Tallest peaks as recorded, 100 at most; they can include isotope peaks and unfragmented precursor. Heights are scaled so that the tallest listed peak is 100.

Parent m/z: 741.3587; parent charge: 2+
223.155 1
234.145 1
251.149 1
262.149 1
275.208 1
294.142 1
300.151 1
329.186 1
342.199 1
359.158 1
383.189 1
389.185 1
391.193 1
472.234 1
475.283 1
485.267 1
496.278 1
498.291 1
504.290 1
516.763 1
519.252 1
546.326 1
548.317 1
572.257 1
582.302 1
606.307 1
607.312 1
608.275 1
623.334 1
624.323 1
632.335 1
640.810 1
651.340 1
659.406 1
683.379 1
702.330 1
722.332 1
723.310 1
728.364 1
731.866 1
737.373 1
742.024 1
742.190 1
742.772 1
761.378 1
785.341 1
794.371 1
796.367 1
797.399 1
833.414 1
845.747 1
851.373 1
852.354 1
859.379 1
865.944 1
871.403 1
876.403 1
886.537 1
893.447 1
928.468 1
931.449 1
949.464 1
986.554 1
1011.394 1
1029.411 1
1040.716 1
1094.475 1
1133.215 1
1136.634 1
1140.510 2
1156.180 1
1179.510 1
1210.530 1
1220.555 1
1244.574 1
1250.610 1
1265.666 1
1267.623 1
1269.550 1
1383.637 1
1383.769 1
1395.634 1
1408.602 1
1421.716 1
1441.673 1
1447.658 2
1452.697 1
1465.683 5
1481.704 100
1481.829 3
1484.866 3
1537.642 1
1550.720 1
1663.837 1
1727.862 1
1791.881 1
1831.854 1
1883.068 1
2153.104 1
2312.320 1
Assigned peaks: 1481.704 prec | 1140.510 y9 | 761.378 y6 | 519.252 y4 | 262.149 y2 | 391.193 y3 | 632.335 y5 | 1269.550 y10 | 876.403 y7 | 342.199 b3 | 606.307 b5 | 859.379 y7-NH3 | 1220.555 b10
Best hit: VLELEDELQESR + a sodium ion in place of a proton (+21.982 Da) (site open) [40%]
Observed mass: 1480.703 Da

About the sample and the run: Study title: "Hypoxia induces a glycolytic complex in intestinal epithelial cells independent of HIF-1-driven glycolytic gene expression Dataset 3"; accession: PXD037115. Sample: Homo sapiens. Sample conditions: strain: Caco-2; material: cells. The peptides come from proteins digested with trypsin. Acquisition was done on Q Exactive. Multiply charged fragments may be listed at their singly charged m/z, since the data were charge-deconvoluted.